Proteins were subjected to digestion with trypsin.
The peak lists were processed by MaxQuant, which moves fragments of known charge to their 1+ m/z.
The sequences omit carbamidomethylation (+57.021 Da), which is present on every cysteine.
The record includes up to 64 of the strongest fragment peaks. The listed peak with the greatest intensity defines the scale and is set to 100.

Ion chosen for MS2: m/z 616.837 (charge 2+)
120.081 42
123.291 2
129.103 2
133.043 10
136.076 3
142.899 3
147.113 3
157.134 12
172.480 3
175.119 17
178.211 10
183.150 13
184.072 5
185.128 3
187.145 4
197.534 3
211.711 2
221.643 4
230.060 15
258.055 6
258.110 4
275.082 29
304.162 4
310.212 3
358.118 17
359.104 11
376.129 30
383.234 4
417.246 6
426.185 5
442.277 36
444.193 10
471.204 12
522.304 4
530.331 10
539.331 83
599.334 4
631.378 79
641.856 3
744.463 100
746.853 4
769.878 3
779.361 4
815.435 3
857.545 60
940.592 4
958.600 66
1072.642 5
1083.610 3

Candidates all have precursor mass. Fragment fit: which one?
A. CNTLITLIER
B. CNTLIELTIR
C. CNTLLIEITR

Chosen: A (CNTLITLIER).

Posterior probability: 0.99
What each peak is:
| m/z | ion |
|---|---|
| 133.043 | a1 |
| 175.119 | y1 |
| 258.055 | b2-NH3 |
| 275.082 | b2 |
| 304.162 | y2 |
| 358.118 | b3-H2O |
| 359.104 | b3-NH3 |
| 376.129 | b3 |
| 417.246 | y3 |
| 471.204 | b4-H2O |
| 530.331 | y4 |
| 631.378 | y5 |
| 744.463 | y6 |
| 857.545 | y7 |
| 940.592 | y8-H2O |
| 958.600 | y8 |
| 1072.642 | y9 |